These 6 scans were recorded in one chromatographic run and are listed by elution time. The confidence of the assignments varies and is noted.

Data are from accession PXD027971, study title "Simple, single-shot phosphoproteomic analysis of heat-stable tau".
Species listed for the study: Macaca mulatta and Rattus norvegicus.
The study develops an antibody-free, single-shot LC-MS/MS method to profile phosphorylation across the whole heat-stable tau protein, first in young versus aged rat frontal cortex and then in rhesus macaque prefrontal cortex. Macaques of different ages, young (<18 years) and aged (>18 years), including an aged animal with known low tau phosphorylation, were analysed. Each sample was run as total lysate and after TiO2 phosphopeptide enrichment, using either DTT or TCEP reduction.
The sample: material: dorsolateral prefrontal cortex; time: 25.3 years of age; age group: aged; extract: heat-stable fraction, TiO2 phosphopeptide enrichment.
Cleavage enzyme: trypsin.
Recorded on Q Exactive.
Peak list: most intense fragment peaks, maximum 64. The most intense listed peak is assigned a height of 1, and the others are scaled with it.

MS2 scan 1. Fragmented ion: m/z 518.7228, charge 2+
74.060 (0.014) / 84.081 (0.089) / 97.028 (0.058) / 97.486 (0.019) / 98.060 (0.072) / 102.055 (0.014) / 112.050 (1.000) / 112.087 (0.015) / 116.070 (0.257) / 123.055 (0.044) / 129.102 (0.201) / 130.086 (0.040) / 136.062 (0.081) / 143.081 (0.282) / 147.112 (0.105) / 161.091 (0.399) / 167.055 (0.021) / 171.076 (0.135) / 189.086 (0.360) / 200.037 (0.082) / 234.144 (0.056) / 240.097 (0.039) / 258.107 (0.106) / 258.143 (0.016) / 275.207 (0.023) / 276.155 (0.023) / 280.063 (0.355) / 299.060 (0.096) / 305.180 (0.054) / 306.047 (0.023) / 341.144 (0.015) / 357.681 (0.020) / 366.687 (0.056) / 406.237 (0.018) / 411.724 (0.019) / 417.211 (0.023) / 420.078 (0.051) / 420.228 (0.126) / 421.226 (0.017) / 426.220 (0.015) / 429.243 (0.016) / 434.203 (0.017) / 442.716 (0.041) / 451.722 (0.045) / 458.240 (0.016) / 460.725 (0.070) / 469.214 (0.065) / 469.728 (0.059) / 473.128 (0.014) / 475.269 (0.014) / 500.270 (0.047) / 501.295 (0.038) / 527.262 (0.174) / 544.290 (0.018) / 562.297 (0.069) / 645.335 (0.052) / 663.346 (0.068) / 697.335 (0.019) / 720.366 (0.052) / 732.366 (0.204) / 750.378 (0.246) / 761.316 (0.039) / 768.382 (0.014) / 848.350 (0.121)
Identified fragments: 147.112 y1, 275.207 y2, 761.316 y6, 848.350 y7, 189.086 b2, 129.102 y1-H2O, 130.086 y1-NH3, 475.269 y4-H3PO4, 562.297 y5-H3PO4, 663.346 y6-H3PO4, 750.378 y7-H3PO4, 426.220 y8-H3PO4²⁺, 171.076 b2-H2O, 258.107 b3-H2O, 161.091 a2, 469.728 prec-H3PO4²⁺, 74.060 imm T, 84.081 imm K-NH3
Top candidate: STSTSS(ph)MKK (prob. 0.65) / STSTS(ph)SMKK (prob. 0.30)

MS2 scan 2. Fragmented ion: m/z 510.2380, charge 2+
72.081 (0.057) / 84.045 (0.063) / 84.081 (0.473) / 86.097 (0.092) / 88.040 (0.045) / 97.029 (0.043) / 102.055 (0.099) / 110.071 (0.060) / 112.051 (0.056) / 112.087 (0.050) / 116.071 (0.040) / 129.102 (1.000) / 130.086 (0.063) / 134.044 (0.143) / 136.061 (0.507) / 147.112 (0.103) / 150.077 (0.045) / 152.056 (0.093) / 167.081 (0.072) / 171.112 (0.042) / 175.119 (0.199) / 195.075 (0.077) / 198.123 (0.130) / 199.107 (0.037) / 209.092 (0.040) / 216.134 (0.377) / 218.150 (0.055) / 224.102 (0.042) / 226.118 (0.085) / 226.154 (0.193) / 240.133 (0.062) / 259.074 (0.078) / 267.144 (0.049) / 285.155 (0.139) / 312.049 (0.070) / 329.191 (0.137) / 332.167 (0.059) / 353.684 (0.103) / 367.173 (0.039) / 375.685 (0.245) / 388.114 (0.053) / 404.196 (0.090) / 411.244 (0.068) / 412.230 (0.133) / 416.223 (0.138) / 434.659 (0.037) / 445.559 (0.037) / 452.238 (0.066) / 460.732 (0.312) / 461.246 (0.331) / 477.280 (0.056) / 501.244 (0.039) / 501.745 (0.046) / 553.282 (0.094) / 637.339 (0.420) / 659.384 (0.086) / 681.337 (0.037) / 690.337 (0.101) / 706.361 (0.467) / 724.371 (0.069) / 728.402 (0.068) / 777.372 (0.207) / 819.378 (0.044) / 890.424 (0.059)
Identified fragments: 175.119 y1, 411.244 y3, 637.339 y5, 216.134 b2, 706.361 y6-H3PO4, 353.684 y6-H3PO4²⁺, 198.123 b2-H2O, 199.107 b2-NH3, 285.155 b3-H3PO4, 461.246 prec-H3PO4²⁺, 72.081 imm V, 84.045 imm E-H2O, 84.081 imm K-NH3, 102.055 imm E, 110.071 imm H, 112.087 imm R-NH3
Top candidate: SKS(ph)PEHVR (prob. 0.98)
Chemical formula: C39H67N14O16P; Calculated monoisotopic mass: 1018.4597 Da; Order not fixed by the main ion series: S1-K2, P4-E5, H6-V7

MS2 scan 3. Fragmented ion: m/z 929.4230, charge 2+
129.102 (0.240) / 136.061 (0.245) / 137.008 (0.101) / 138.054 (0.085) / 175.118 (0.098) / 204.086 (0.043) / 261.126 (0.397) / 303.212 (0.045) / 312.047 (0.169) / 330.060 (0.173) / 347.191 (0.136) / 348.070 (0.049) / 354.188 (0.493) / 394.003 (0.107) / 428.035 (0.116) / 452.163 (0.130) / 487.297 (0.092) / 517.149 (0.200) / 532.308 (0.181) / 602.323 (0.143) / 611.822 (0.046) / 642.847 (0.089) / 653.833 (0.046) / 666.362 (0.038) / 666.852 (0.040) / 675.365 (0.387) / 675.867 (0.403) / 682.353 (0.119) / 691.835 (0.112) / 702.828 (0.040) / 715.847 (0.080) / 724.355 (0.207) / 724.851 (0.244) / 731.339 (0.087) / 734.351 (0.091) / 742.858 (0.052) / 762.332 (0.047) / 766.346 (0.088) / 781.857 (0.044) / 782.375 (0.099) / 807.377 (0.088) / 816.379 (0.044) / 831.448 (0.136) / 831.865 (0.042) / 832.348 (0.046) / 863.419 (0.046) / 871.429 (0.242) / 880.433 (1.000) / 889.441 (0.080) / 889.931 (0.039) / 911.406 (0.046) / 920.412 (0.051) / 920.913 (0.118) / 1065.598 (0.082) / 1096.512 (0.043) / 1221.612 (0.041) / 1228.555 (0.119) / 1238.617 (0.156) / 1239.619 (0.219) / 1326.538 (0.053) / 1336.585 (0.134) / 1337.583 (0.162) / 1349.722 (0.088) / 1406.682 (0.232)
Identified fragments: 347.191 y3, 532.308 y5, 1096.512 y11, 1406.682 y15, 452.163 b4, 762.332 b8, 1326.538 b14, 129.102 y1-H2O, 354.188 b4-H3PO4, 832.348 b9-NH3, 1228.555 b14-H3PO4, 742.858 b17-H3PO4²⁺, 807.377 b18-H3PO4²⁺, 880.433 prec-H3PO4²⁺, 920.412 prec-H2O²⁺, 920.913 prec-NH3²⁺
Top candidate: GRAS(ph)PGGVSTSSSDGKAEK (prob. 0.90)
Chemical formula: C70H121N24O33P; Calculated monoisotopic mass: 1856.8265 Da; Order not fixed by the main ion series: G1-S4, P5-V8, S9-D14, G15-K16, A17-K19

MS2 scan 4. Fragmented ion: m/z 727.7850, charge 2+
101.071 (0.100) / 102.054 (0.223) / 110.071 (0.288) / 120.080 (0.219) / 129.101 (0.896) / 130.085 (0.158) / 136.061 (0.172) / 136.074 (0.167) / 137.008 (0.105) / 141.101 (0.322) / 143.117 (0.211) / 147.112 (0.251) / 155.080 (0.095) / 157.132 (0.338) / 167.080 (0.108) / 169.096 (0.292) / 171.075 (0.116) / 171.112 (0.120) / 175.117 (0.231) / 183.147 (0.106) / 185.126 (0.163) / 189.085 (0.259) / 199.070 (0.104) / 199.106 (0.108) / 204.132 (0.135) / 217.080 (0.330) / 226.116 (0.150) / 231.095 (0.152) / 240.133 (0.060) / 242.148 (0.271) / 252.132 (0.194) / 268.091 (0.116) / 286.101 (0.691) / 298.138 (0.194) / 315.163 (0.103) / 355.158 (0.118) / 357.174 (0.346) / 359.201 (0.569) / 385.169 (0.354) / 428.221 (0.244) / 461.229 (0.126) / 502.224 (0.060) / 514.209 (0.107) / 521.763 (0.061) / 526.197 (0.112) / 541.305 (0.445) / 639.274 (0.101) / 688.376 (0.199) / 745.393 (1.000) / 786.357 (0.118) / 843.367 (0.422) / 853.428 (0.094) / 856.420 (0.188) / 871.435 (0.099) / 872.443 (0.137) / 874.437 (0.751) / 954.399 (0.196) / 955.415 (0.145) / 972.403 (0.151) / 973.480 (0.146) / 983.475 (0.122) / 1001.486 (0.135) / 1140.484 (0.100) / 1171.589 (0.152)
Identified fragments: 175.117 y1, 359.201 y3, 526.197 y4, 639.274 y5, 786.357 y6, 843.367 y7, 972.403 y8, 217.080 b2, 428.221 y4-H3PO4, 541.305 y5-H3PO4, 688.376 y6-H3PO4, 745.393 y7-H3PO4, 874.437 y8-H3PO4, 954.399 y8-H2O, 1140.484 y10-H3PO4, 199.070 b2-H2O, 286.101 b3-H3PO4, 385.169 b4-H3PO4, 514.209 b5-H3PO4, 189.085 a2, 102.054 imm E, 120.080 imm F
Top candidate: SES(ph)VEGFLS(ph)PSR (prob. 0.98)
Chemical formula: C55H89N15O27P2; Calculated monoisotopic mass: 1453.5528 Da; Order not fixed by the main ion series: S1-E2, S3-V4, P10-S11

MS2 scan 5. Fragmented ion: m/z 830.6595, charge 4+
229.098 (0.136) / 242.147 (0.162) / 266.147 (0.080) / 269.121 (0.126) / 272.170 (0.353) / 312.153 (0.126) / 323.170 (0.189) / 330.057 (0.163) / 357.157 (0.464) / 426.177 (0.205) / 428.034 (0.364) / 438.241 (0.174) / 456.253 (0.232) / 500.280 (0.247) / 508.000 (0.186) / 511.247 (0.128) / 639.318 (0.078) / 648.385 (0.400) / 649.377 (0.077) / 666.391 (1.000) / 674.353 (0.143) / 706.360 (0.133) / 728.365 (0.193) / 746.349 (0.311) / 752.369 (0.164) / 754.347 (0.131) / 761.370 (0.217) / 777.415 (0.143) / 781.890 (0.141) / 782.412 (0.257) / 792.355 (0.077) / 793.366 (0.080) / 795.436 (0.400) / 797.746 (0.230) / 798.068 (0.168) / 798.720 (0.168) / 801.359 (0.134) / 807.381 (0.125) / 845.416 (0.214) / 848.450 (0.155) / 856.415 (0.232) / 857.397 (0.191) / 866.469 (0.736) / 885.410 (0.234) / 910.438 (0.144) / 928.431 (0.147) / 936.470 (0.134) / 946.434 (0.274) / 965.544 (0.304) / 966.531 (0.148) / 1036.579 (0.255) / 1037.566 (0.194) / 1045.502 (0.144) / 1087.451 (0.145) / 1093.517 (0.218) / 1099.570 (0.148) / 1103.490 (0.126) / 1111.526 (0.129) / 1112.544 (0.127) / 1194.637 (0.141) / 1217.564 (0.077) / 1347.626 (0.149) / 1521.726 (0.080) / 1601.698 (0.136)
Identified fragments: 272.170 y2, 456.253 y4, 666.391 y6, 795.436 y7, 866.469 y8, 965.544 y9, 1036.579 y10, 1194.637 y12, 242.147 b3, 856.415 b8, 1601.698 b15, 801.359 b15²⁺, 885.410 b17²⁺, 438.241 y4-H2O, 648.385 y6-H2O, 649.377 y6-NH3, 777.415 y7-H2O, 848.450 y8-H2O, 1093.517 b11-H3PO4, 752.369 b15-H3PO4²⁺, 792.355 b15-H2O²⁺, 229.098 internal PM, 266.147 internal PAP, 357.157 internal PMQ
Top candidate: LAGAEEERPGT(ph)PELAPAPMQSAAVAEPLPSPR (prob. 0.85)
Chemical formula: C140H228N39O50PS; Calculated monoisotopic mass: 3318.5956 Da; Order not fixed by the main ion series: L1-G3, A4-R8, P9-A15, P16-A17, P18-Q20, S21-A22, P27-L28, P29-S30, P31-R32

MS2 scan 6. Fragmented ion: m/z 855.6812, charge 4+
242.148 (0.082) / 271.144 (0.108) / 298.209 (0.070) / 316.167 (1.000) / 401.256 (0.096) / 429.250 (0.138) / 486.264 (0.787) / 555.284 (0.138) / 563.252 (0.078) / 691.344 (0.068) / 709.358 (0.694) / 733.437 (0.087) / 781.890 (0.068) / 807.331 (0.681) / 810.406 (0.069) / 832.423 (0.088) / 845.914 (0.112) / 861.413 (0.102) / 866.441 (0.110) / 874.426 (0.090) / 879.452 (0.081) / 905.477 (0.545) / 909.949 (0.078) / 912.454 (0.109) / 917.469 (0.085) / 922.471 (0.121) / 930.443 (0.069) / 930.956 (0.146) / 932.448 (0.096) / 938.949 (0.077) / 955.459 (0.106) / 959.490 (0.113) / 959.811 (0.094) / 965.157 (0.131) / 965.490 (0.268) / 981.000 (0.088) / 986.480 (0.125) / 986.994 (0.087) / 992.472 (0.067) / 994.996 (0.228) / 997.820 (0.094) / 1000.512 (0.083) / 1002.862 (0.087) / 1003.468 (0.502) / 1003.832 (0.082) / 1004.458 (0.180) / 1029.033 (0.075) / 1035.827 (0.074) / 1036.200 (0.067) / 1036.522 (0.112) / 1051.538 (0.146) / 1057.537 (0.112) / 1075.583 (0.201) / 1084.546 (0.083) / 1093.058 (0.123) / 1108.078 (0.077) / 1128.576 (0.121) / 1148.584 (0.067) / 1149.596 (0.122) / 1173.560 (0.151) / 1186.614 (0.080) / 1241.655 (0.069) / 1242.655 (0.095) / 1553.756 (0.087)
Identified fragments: 486.264 y5, 807.331 y8, 1003.468 y10, 1173.560 y12, 932.448 y18²⁺, 810.406 y24³⁺, 997.820 y29³⁺, 316.167 b3, 429.250 b4, 555.284 y6-H3PO4, 709.358 y8-H3PO4, 905.477 y10-H3PO4, 1075.583 y12-H3PO4, 1051.538 b20-NH3²⁺, 401.256 a4, 242.148 internal LQ, 298.209 internal ALL, 563.252 internal PQAEH
Top candidate: MALLQEFASRPLGAAPQAEHQGLPVPGS(ph)PGGQK (prob. 0.90)
Chemical formula: C147H236N43O47PS; Calculated monoisotopic mass: 3418.6857 Da; Order not fixed by the main ion series: M1-L3, Q5-S9, R10-A15, P16-Q21, G22-L23, P24-V25, P26-S28, P29-K33